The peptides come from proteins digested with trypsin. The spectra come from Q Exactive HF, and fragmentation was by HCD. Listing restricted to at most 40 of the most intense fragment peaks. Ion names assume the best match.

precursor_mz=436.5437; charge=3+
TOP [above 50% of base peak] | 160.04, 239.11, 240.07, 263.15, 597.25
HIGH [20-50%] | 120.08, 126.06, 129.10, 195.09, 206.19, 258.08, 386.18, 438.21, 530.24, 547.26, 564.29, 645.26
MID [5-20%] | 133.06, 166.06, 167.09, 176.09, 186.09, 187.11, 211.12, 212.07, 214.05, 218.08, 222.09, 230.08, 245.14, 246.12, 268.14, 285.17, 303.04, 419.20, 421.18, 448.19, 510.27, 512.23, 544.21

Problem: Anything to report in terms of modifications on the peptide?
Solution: No, none.

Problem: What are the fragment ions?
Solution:
- 133.06: y1 +N
- 564.29: y4 +QRF
- 239.11: b2 +TH
- 386.18: b3 +F
- 530.24: b5 +SG
- 645.26: b6 +D
- 419.20: y3-17
- 547.26: y4-17
- 512.23: b5-18
- 211.12: a2
- 120.08: imm. F

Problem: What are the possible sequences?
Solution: THFSGDVQRFN
ID confidence: confident

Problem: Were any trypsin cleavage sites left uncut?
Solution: Missed after R9; count 1.

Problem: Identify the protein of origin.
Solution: Catalase (CAT, P00432, Bos taurus), residues 423 to 433.

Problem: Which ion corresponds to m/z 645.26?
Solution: The identity of the m/z 645.26 peak is b6: the first 6 residues (THFSGD), charge 1+.

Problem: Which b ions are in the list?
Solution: b2, b3, b5 and b6.